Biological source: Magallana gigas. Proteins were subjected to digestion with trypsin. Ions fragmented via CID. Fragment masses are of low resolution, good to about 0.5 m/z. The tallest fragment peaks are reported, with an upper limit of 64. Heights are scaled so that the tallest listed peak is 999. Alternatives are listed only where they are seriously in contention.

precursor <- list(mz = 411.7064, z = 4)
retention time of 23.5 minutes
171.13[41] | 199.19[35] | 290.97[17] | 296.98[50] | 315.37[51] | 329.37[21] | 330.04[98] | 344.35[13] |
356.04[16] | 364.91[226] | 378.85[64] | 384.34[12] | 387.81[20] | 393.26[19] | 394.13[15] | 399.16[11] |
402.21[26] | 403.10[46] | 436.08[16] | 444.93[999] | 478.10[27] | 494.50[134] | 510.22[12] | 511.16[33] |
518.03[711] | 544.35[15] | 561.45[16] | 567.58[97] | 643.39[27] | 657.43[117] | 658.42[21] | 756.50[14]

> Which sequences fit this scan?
{"LVHSGYVGGSHFNNR": "very high"}

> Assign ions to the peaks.
403.10 y_3, 444.93 y_8^2, 296.98 y_8^3, 330.04 y_9^3, 478.10 y_13^3, 511.16 y_14^3, 657.43 b_6, 329.37 b_6^2, 494.50 y_9^2 or b_5, 658.42 b_6 isotope

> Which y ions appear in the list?
y3, y8, y9, y13 and y14.

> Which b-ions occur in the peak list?
b6.